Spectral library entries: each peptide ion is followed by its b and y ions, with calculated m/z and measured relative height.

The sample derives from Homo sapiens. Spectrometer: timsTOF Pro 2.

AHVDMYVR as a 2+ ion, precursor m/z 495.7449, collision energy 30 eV
209.10	13	b2
274.19	12	y2
308.17	10	b3
423.20	5	b4
437.25	8	y3
554.24	11	b5
568.29	38	y4
683.32	55	y5
717.30	10	b6
782.39	100	y6
919.45	6	y7

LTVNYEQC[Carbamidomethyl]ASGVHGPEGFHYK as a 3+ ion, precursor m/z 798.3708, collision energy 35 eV
215.14	45	b2
310.18	35	y2
314.21	11	b3
428.25	56	b4
447.24	35	y3
536.25	100	y9^2+
591.31	46	b5
614.30	23	y11^2+
651.32	9	y5
657.81	24	y12^2+
693.33	35	y13^2+
720.36	39	b6
730.34	23	b13^2+
773.35	52	y14^2+
837.38	47	y15^2+
877.42	33	y7
901.90	31	y16^2+
934.44	37	y8
983.43	50	y17^2+
1040.45	25	y18^2+
1042.47	39	b19^2+
1071.50	20	y9
1089.99	19	y19^2+

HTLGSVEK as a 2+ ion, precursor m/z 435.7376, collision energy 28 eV
239.11	100	b2
276.16	11	y2
352.20	25	b3
375.22	25	y3
409.22	8	b4
462.26	8	y4
496.25	21	b5
519.28	14	y5
595.32	15	b6
632.36	17	y6
724.36	14	b7
733.41	26	y7

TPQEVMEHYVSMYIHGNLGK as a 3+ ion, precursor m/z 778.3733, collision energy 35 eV
317.22	48	y3
327.17	47	b3
369.72	65	y7^2+
476.71	100	b8^2+
488.28	84	y5
555.28	10	b5
558.24	88	b9^2+
560.28	41	y10^2+
607.78	43	b10^2+
609.82	42	y11^2+
625.34	29	y6
651.30	67	b11^2+
691.35	56	y12^2+
738.43	11	y7
759.88	54	y13^2+
798.35	23	b13^2+
815.36	21	b7
824.40	35	y14^2+
889.92	24	y15^2+
901.49	61	y8
939.46	49	y16^2+
952.42	11	b8
1003.98	26	y17^2+
1032.53	21	y9
1065.49	30	b18^2+
1068.01	62	y18^2+
1214.55	27	b10
1218.63	21	y11

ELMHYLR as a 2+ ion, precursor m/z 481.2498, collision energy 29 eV
243.13	10	b2
288.20	11	y2
451.27	83	y3
511.23	4	b4
588.33	100	y4
674.30	20	b5
719.37	68	y5
832.45	9	y6

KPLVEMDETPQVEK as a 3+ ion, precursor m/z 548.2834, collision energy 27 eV
276.16	26	y2
300.67	26	y5^2+
339.24	5	b3
349.70	21	b6^2+
351.20	27	y6^2+
375.22	42	y3
407.21	30	b7^2+
438.31	18	b4
471.73	25	b8^2+
473.23	27	y8^2+
503.28	5	y4
522.26	15	b9^2+
538.75	20	y9^2+
567.35	34	b5
600.34	100	y5
698.39	22	b6
701.38	25	y6
748.87	27	b13^2+
813.42	22	b7
830.43	23	y7
942.46	25	b8
945.45	22	y8
1043.51	14	b9

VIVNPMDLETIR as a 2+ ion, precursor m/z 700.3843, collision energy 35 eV
312.23	84	b3
426.27	19	b4
518.29	88	y4
631.38	51	y5
746.40	68	y6
877.44	40	y7
974.50	100	y8
1088.54	54	y9
1187.61	39	y10

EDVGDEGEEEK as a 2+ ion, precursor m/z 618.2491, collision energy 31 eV
245.08	100	b2
276.16	26	y2
344.15	29	b3
401.17	31	b4
405.20	43	y3
516.19	12	b5
534.24	11	y4
591.26	77	y5
645.24	13	b6
720.30	62	y6
835.33	78	y7
892.35	99	y8
960.34	22	b9
991.42	40	y9
1106.45	5	y10